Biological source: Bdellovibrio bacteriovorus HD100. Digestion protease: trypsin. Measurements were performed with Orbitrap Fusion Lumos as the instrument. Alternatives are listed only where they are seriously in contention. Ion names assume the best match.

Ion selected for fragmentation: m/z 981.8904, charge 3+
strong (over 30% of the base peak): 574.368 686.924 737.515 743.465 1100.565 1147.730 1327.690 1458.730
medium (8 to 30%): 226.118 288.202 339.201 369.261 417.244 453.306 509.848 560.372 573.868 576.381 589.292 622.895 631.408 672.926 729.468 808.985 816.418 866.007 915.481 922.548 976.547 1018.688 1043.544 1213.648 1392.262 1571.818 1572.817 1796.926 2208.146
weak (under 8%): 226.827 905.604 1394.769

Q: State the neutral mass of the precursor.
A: 2942.649 Da, the result of (m/z minus 1.00728) times 3.

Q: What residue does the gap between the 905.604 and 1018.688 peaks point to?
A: gap=113.084; residue=leucine or isoleucine (L/I); residue mass=113.084

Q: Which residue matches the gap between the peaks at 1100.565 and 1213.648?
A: Gap 113.083: leucine or isoleucine (L/I), residue mass 113.084.

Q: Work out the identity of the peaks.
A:
288.202 → y2 +IR
417.244 → y3 +E
589.292 → y5 +GD
816.418 → y7 +NI
915.481 → y8 +V
1043.544 → y10 +GA
1100.565 → y11 +G
1213.648 → y12 +I
1327.690 → y13 +N
1458.730 → y14 +M
1571.818 → y15 +I
1796.926 → y17 +PQ
737.515 → b1 +[TMTpro]-K[TMTpro]
369.261 → b1 2+
905.604 → b3 +PA
453.306 → b3 2+
1018.688 → b4 +L
509.848 → b4 2+
1147.730 → b5 +E
574.368 → b5 2+
622.895 → b6 2+ +P
686.924 → b7 2+ +Q
743.465 → b8 2+ +I
808.985 → b9 2+ +M
866.007 → b10 2+ +N
922.548 → b11 2+ +I
226.118 → internal-PQ
339.201 → internal-PQI
1572.817 → y15 M+1

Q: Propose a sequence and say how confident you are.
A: [TMTpro]-K[TMTpro]PALEPQIMNIGGAVNIGDEIR, near certain, 99%

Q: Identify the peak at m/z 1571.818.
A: Peak at m/z 1571.818, assigned y15: the last 15 residues (IMNIGGAVNIGDEIR), charge 1+.

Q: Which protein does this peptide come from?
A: UDP-N-acetylmuramoylalanine--D-glutamate ligase (murD, Q6MIF8), residues 250 to 271.